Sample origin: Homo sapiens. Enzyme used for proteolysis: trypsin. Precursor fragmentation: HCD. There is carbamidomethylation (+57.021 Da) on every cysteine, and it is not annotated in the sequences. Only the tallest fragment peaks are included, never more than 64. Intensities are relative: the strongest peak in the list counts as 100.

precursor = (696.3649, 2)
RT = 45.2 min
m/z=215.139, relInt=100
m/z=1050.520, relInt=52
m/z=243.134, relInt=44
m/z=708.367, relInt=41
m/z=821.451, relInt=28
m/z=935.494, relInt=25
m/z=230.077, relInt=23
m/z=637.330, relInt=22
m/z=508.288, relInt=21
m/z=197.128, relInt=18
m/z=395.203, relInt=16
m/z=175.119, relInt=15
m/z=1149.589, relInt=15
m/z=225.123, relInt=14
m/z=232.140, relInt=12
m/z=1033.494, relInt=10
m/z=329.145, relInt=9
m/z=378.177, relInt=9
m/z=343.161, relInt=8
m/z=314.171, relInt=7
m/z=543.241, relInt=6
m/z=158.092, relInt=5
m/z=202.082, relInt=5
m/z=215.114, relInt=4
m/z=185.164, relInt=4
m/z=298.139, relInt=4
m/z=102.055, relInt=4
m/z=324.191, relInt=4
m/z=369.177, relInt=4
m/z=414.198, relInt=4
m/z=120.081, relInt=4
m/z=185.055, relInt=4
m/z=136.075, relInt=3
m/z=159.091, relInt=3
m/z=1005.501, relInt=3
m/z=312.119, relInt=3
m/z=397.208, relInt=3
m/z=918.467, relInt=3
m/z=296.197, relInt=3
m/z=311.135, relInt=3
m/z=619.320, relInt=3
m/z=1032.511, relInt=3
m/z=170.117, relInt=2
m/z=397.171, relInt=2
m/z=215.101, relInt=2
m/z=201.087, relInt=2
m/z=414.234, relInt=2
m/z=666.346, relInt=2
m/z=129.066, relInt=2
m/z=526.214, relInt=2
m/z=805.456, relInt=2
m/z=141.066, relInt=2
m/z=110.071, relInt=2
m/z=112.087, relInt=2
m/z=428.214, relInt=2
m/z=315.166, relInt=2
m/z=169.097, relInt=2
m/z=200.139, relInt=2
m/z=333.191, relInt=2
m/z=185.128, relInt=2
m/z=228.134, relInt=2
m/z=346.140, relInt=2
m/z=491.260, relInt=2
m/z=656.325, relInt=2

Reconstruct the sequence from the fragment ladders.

Precursor (2+) at m/z 696.3649: neutral mass 1390.715 Da.

y series (read from the C-terminus; start 19.018, water plus a proton):
y1 175.119: +156.101 = R
y2 232.140: +57.021 = G
y3 395.203: +163.063 = Y
y4 508.288: +113.085 = L/I
y5 637.330: +129.042 = E
y6 708.367: +71.037 = A
y7 821.451: +113.084 = L/I
y8 935.494: +114.043 = N
y9 1050.520: +115.026 = tentatively D
y10 1149.589: +99.069 = V
From the last y ion to the whole peptide (MH+): 242.13 = a gap (could be E + L/I, or K + N, in either order)

These steps get as far as <242.13>V<115.026>NLAELYGR, leaving the gaps open. Read L as L or I.

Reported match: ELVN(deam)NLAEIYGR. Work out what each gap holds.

EL weighs 242.127, for the gap of 242.13.
N(deam) weighs 115.027, for the gap of 115.026.
Total: 1390.709 Da calculated, 1390.715 Da from the precursor.

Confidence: 99%
Marked peaks: 175.12 [y1] | 232.14 [y2] | 395.20 [y3] | 508.29 [y4] | 637.33 [y5] | 708.37 [y6] | 821.45 [y7] | 935.49 [y8] | 1050.52 [y9] | 1149.59 [y10] | 243.13 [b2] | 158.09 [y1-NH3] | 215.11 [y2-NH3] | 378.18 [y3-NH3] | 491.26 [y4-NH3] | 619.32 [y5-H2O] | 918.47 [y8-NH3] | 1032.51 [y9-H2O] | 1033.49 [y9-NH3] | 225.12 [b2-H2O] | 324.19 [b3-H2O] | 666.35 [b6-H2O] | 102.06 [a1] | 215.14 [a2] | 185.13 [internal-LA] | 200.14 [internal-NL-CO] | 201.09 [internal-AE] | 202.08 [internal-N(deam)N-CO] | 215.10 [internal-VN(deam)] | 228.13 [internal-NL] | 230.08 [internal-N(deam)N] | 314.17 [internal-LAE] | 329.15 [internal-VN(deam)N] | 343.16 [internal-N(deam)NL] | 414.20 [internal-N(deam)NLA] | 428.21 [internal-NLAE] | 112.09 [Imm-R-NH3] | 136.08 [Imm-Y]